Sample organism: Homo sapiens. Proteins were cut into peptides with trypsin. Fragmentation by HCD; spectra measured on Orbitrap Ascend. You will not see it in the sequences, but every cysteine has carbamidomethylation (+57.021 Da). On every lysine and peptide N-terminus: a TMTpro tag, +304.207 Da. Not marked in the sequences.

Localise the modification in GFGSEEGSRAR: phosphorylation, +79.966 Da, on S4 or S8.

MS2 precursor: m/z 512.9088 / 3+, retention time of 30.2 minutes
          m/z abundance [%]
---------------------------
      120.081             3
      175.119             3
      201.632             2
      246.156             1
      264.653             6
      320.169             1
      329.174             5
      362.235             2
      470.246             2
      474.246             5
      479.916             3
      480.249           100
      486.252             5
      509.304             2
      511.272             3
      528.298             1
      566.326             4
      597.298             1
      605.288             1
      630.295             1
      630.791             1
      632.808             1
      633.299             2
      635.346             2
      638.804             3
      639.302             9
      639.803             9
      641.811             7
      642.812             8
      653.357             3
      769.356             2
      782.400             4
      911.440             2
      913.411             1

Fits S8, not S4: b4 at 653.357, b5 at 782.400 and b6 at 911.440. The modification is placed on S8, which gives GFGSEEGS[Phospho]RAR.

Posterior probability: 99%
Peak annotations:
| m/z | ion |
|---|---|
| 120.08 | imm. F |
| 175.12 | y1 |
| 201.63 | y3++ |
| 246.16 | y2 |
| 264.65 | y5-H3PO4++ |
| 329.17 | y6-H3PO4++ |
| 362.24 | b1 |
| 480.25 | precursor-H3PO4+++ |
| 509.30 | b2 |
| 528.30 | y5-H3PO4 |
| 566.33 | b3 |
| 597.30 | b9-H3PO4++ |
| 632.81 | b10-H3PO4++ |
| 635.35 | b4-H2O |
| 653.36 | b4 |
| 782.40 | b5 |
| 911.44 | b6 |